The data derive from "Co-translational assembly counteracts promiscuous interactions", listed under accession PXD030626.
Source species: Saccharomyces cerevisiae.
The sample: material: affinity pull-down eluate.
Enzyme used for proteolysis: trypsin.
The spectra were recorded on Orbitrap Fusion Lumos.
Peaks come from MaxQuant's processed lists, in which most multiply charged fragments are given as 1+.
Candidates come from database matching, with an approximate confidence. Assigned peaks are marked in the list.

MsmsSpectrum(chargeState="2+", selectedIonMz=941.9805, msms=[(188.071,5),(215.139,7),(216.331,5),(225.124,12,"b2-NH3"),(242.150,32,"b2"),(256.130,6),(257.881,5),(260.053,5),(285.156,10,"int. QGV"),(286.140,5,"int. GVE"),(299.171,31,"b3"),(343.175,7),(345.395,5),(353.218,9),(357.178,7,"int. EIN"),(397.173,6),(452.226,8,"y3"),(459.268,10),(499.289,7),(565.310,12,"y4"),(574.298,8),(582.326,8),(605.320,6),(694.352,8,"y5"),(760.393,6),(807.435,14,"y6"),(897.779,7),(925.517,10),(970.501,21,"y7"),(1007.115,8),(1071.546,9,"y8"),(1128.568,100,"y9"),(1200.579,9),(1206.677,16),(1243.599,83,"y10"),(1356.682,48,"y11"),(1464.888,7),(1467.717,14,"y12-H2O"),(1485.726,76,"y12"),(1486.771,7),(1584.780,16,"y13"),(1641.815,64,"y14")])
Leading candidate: LQGVELDGTYLEINYR
Conf.: confident
Formula: C84H131N21O28
Theoretical neutral mass: 1881.9472 Da
Mass error: -0.4 ppm
Bonds covered: 12 of 15
From protein: RNA-binding protein NAB6 (NAB6, Q03735)
Location: 531-546
Species: Saccharomyces cerevisiae
Observed mass: 1881.946 Da